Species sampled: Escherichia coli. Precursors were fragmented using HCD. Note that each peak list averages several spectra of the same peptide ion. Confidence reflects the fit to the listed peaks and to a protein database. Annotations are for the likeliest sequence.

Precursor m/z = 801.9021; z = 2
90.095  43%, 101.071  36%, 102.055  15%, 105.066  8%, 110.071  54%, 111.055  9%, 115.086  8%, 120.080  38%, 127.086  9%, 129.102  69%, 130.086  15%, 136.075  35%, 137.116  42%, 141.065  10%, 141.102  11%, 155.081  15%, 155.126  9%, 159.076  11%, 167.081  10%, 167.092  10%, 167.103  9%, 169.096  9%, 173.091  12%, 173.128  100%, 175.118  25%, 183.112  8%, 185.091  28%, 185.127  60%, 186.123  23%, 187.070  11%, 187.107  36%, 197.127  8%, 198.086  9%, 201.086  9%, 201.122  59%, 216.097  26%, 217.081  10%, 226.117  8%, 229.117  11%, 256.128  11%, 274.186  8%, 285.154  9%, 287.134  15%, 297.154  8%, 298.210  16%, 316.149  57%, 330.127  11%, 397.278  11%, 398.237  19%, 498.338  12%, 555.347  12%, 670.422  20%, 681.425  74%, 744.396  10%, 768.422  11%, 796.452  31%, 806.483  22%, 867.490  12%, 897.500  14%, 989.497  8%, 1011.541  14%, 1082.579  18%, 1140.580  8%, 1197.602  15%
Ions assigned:
m/z 175.12: y1+ +R
m/z 201.12: b2+ +SL
m/z 316.15: b3+ +D
m/z 183.11: b2-H2O+
m/z 173.13: a2+
m/z 101.07: imm(Q)
Potential peptides:
1. SLDVDAN(deam)TN(deam)GQVVIR [very weak]
2. SLDVDANTN(deam)GQ(deam)VVIR [very weak]
3. SLDVDAN(deam)TNGQ(deam)VVIR [very weak]
The fragments leave the site open.